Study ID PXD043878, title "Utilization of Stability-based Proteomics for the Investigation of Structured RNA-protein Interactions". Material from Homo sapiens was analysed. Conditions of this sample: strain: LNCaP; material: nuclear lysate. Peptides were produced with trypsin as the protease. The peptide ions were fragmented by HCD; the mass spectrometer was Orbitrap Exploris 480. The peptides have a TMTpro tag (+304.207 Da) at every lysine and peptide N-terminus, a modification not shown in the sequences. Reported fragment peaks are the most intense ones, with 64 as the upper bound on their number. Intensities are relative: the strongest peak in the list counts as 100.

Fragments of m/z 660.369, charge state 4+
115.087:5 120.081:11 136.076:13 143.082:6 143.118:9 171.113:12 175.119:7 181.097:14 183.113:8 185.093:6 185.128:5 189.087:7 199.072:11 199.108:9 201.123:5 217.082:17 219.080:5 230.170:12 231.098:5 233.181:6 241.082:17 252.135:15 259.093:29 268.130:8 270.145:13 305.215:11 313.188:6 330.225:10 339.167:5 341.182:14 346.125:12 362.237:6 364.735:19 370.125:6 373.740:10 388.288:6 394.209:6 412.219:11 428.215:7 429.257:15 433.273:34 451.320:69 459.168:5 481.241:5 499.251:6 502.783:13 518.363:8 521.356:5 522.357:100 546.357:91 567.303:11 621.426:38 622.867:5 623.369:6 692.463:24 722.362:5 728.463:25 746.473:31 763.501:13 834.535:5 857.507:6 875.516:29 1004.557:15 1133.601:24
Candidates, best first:
#1 GAILSEEELAAMSPTAAAVAK	0.99
Calculated mass: 2637.4544 Da | Matched intensity: 80% | Bonds covered: 13 of 20 | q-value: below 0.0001 | Protein: Nucleoprotein TPR (TPR, P12270) | Observed mass: 2637.447 Da | Residues whose order the peaks leave open: L4-S5, L9-T15
Identified fragments:
ion	m/z
y2	522.357
b3	546.357
y1	451.320
y3	621.426
b2	433.273
b5	746.473
b6	875.516
EE internal	259.093
b5-H2O	728.463
y4	692.463
b8	1133.601
EE-H2O internal	241.082
SE internal	217.082
PTA-H2O internal	252.135
b7	1004.557
PT-H2O internal	181.097
PTAA internal	341.182
y5	763.501
PTA internal	270.145
SEE internal	346.125
AV internal	171.113
intact tag	305.215
PTAAA internal	412.219
SE-H2O internal	199.072
y5-NH3^2	373.740
AV-CO internal	143.118
PT internal	199.108
LS-H2O internal	183.113
a3	518.363
SE-CO internal	189.087
b6-H2O	857.507
b1	362.237
AAAV internal	313.188
AA internal	143.082
SP internal	185.093
AA-CO internal	115.087
MS internal	219.080
y6	834.535
EE-CO internal	231.098
AI internal	185.128
LS internal	201.123